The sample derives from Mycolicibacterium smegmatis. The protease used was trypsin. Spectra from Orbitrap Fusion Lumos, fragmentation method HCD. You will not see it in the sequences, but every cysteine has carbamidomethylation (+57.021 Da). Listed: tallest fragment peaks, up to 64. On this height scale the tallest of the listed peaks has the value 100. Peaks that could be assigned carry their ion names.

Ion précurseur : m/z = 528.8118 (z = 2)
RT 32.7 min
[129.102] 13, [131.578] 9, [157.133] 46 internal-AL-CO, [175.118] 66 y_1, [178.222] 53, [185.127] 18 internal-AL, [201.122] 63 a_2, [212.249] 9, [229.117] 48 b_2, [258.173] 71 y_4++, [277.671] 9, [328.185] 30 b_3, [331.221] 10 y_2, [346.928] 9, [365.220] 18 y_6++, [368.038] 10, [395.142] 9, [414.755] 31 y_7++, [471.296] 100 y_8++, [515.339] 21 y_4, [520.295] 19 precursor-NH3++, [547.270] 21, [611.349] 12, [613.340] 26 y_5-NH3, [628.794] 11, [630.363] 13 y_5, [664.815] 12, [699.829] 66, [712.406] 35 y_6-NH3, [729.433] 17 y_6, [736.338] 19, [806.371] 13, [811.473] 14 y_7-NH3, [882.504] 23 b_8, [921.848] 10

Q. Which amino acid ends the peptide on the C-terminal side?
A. Arginine (R).

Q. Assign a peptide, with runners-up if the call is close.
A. DIVVDALRR (0.99)

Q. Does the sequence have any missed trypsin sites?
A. Yes, 1: after R8.